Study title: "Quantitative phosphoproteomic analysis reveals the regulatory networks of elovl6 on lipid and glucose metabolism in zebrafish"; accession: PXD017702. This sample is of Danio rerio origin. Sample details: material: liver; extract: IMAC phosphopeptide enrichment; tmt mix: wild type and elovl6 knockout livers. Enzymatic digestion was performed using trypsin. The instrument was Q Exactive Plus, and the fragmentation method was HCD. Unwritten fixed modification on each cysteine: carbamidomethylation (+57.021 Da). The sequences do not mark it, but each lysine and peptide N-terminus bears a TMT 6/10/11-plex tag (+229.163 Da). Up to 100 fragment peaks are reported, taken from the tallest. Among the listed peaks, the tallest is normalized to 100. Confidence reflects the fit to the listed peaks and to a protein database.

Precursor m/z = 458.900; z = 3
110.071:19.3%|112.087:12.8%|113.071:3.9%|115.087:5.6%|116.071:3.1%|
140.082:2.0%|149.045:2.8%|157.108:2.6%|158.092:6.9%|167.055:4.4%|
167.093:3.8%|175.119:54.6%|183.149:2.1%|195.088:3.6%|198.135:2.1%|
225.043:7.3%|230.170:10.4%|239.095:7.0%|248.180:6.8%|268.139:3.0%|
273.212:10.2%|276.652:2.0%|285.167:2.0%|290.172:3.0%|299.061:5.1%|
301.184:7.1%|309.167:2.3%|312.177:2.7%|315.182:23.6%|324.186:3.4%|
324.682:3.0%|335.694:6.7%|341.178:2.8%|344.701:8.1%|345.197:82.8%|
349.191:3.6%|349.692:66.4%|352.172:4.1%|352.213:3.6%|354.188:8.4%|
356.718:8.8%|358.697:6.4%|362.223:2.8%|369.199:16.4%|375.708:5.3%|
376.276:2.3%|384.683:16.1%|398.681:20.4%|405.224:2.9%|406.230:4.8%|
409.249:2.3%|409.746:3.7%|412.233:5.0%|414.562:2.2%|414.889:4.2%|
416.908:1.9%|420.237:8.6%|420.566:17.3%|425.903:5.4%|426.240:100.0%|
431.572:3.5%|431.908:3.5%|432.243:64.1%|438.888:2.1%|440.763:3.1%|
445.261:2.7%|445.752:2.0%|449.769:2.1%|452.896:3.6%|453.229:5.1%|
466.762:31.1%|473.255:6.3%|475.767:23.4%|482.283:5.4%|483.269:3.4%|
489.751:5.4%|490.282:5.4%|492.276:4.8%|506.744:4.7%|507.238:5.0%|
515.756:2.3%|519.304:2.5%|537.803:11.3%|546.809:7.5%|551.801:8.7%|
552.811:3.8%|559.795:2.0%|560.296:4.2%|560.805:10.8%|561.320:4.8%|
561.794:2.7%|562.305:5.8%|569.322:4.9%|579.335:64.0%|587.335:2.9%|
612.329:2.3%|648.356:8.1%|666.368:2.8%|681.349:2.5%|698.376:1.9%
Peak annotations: 175.119 y1 +R; 312.177 y2 +H; 369.199 y3 +G; 482.283 y4 +I; 579.335 y5 +P; 290.172 y5++; 345.197 b1 +D; 473.255 b2 +Q; 315.182 b3++ +R; 398.681 b4++ +S[Phospho]; 157.108 y1-H2O; 158.092 y1-NH3; 352.172 y3-NH3; 562.305 y5-NH3; 648.356 y6-H3PO4; 324.682 y6-H3PO4++; 466.762 y8-H3PO4++; 506.744 y8-H2O++; 507.238 y8-NH3++; 612.329 b3-NH3; 698.376 b4-H3PO4; 349.692 b4-H3PO4++; 483.269 b7-H3PO4++; 551.801 b8-H3PO4++; 445.261 a2; 426.240 precursor-H3PO4+++; 452.896 precursor-H2O+++; 167.093 int GH-CO; 195.088 int GH; 285.167 int QR; 405.224 int PIGH; 110.071 immonium H; 112.087 immonium R-NH3; 230.170 tag ion; 453.229 precursor-H2O+++ isotope
Match: DQRS[Phospho]PIGHR
Chance of being right: 99%
Could also be: n/a
Modifications: phosphorylation on S4
Formula: C51[13C]4H93N19[15N]O19P
Explained intensity: 60%
Bonds covered: 8 of 8
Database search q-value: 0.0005
Observed mass: 1373.678 Da
Order taken from the database: none